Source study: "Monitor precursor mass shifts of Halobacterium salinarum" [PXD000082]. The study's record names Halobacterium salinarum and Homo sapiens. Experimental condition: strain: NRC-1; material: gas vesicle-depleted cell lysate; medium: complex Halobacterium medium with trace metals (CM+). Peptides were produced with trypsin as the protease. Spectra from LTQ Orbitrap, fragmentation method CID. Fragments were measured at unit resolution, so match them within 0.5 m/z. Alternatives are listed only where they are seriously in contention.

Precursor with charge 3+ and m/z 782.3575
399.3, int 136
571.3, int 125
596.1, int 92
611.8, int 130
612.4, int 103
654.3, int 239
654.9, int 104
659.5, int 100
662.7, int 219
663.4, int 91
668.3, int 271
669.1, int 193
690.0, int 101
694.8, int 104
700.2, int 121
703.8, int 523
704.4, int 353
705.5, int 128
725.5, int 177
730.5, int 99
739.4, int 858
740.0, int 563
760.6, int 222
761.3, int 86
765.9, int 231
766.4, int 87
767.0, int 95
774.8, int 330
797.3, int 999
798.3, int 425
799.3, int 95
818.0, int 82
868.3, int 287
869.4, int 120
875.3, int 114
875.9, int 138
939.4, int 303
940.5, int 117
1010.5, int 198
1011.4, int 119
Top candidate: VMEHVDDHDSGIAAAPEHASTR
Conf.: fairly high, 90%
Modified residues: none | Theoretical neutral mass: 2344.0502 Da | Precursor error: +0.2 ppm | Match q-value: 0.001 | Neutral mass: 2344.051 Da
Marked peaks: {"y7^2": 399.3, "y5": 571.3, "b11^2": 611.8, "b12^2": 668.3, "b13-18^2": 694.8, "y6": 700.2, "b13^2": 703.8, "b14^2": 739.4, "y15^2": 760.6, "b15-18^2": 765.9, "b15^2": 774.8, "y7": 797.3, "y7 13C": 798.3, "y16^2": 818.0, "y8": 868.3, "y8 13C": 869.4, "y17^2": 875.3, "y9": 939.4, "y9 13C": 940.5, "y10": 1010.5, "y10 13C": 1011.4}